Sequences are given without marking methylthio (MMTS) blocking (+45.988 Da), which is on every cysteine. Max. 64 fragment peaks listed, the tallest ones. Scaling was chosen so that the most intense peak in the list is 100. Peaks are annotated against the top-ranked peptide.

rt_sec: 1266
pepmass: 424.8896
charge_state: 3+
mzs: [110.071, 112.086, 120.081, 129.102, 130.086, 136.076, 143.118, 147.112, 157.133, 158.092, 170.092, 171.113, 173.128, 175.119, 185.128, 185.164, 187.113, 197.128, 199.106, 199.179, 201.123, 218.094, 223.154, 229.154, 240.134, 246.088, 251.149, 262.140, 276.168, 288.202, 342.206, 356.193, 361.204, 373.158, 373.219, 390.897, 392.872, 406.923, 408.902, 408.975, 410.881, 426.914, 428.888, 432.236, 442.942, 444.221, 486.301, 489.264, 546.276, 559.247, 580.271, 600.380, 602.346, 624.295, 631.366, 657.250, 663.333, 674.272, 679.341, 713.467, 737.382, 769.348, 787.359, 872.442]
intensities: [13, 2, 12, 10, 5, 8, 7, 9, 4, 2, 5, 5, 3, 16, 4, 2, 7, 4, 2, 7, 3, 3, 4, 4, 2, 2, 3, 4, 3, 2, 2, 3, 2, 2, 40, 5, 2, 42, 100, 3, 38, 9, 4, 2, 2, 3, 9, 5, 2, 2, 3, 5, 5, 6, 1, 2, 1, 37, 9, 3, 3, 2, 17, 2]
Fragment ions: 175.119 [y1], 276.168 [y2], 373.219 [y3], 187.113 [y3^2+], 486.301 [y4], 158.092 [b3^2+], 444.221 [b4], 559.247 [b5], 674.272 [b6], 787.359 [b7], 356.193 [y3-NH3], 657.250 [b6-NH3], 769.348 [b7-H2O], 112.086 [Imm-R-NH3]
Call: RSAEDDLLPTR (prob. 99%)
PTMs: none | Chemical formula: C52H89N17O20 | Calculated mass: 1271.6470 Da | Precursor error: -0.0 ppm | Explained intensity: 27% | Bond coverage: 8 of 10 | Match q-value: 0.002

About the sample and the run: The enzyme used for digestion was trypsin. The instrument in this experiment was Orbitrap Exploris 480; ions were fragmented by HCD.